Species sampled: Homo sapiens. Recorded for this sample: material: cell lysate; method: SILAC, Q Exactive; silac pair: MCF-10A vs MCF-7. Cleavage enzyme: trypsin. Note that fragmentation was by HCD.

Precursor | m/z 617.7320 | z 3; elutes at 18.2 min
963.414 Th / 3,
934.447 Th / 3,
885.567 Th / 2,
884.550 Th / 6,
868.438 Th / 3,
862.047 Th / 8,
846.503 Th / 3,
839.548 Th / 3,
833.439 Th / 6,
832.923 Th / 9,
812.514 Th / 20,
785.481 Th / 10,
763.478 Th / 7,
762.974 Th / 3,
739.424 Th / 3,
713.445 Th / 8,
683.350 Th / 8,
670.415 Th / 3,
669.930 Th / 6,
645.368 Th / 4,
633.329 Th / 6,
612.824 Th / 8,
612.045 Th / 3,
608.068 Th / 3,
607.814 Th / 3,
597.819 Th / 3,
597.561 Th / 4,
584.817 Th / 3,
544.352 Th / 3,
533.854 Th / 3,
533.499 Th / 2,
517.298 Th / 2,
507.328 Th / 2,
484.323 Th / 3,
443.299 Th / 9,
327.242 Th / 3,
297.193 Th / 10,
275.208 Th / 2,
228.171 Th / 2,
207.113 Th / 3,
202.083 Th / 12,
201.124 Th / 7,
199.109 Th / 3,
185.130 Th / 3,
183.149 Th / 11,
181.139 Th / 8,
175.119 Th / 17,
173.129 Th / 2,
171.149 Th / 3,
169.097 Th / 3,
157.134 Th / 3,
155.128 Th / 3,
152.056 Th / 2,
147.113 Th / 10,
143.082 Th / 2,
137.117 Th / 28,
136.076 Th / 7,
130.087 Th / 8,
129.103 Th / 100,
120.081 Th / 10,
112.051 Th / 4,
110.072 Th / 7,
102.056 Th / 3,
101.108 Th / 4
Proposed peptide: KVVVSPTKKVAVATPAKK
Estimated confidence: very high
Calculated monoisotopic mass: 1850.1717 Da
Error: +1.3 ppm
Explained intensity: 48%
Protein: Nucleolin (NCL, P19338)
Observed mass: 1850.174 Da
Order not shown by the fragments: P6-K9, A11-A13, P15-A16
Ion assignments:
- y1-H2O+, 129.103
- y16++, 812.514
- internal-PAK, 297.193
- y8+, 785.481
- y1+, 147.113
- y4+, 443.299
- y1-NH3+, 130.087
- y14++, 713.445
- y17++, 862.047
- y13++, 669.930
- y9+, 884.550
- a1+, 101.108
- b10++, 533.854
- b9++, 484.323
- b3+, 327.242
- y5+, 544.352
- y15++, 762.974
- y2+, 275.208
- b2+, 228.171